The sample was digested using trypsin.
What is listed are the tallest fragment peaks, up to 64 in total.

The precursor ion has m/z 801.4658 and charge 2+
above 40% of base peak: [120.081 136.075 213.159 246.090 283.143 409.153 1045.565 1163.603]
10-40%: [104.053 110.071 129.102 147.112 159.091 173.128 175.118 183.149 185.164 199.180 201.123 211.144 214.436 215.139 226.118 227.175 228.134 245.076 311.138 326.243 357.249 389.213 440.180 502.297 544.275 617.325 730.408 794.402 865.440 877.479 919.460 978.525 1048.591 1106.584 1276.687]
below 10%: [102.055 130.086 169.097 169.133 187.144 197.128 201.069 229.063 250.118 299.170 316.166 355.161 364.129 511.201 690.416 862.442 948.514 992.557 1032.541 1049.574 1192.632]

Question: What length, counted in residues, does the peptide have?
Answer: Number of residues: 16.

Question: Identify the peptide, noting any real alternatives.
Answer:
- VLIIGGAIANFTDVAK (0.99)

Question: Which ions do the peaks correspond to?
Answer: {"213.159": "b2", "120.081": "imm F", "1163.603": "y12", "185.164": "a2", "326.243": "b3", "129.102": "y1-H2O", "147.112": "y1", "1276.687": "y13", "865.440": "y8", "201.123": "y2-NH3", "1106.584": "y11", "978.525": "y9", "794.402": "y7", "228.134": "internal IGG", "130.086": "y1-NH3", "1032.541": "y10-NH3", "299.170": "internal IAN"}

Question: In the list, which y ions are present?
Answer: y1, y7, y8, y9, y11, y12 and y13.

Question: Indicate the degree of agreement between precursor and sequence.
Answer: The calculated m/z equals 801.4667; accordingly, the error equals -1.1 ppm.

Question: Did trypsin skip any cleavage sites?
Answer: No missed sites.

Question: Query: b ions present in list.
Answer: b2 and b3.